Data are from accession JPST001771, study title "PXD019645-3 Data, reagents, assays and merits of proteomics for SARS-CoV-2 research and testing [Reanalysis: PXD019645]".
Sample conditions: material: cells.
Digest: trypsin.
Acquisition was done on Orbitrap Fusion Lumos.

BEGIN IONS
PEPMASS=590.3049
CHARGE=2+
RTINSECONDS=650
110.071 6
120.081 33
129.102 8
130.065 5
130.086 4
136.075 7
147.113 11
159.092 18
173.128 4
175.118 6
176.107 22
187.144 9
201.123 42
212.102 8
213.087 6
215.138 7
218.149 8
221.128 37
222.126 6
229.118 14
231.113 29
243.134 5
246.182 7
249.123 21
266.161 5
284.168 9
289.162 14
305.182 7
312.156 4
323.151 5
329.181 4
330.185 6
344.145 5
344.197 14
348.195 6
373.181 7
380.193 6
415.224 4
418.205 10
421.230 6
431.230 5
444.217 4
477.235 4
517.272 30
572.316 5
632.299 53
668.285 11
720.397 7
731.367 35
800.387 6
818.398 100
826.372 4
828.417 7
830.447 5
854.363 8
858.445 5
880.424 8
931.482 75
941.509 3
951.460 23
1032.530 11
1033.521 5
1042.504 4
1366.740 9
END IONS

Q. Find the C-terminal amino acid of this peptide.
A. Arginine, R.

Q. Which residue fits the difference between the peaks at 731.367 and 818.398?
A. Spacing 87.031 -> serine (S), residue mass 87.032.

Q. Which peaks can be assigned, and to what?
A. 120.081 is immonium F; 173.128 is int(LS-CO); 175.118 is y1+; 187.144 is int(TL-CO); 201.123 is int(LS); 215.138 is int(TL); 221.128 is a2+; 229.118 is int(VE); 231.113 is b2-H2O+; 249.123 is b2+; 289.162 is y3+; 344.145 is int(DVE); 344.197 is b3-H2O+; 418.205 is y4+; 431.230 is b4-H2O+; 517.272 is y5+; 632.299 is y6+; 731.367 is y7+; 800.387 is y8-H2O+; 818.398 is y8+; 931.482 is y9+; 1032.530 is y10+

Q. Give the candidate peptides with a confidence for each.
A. FTLSVDVEGGR
Chance of being right: 99%

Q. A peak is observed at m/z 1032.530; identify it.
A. The signal at m/z 1032.530 is annotated y10+: the last 10 residues (TLSVDVEGGR), charge 1+.

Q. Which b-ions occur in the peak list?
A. b2.

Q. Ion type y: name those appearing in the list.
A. y1, y3, y4, y5, y6, y7, y8, y9 and y10.

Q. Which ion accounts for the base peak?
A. Ion y8+ is the peak at m/z 818.398: the last 8 residues (SVDVEGGR), charge 1+.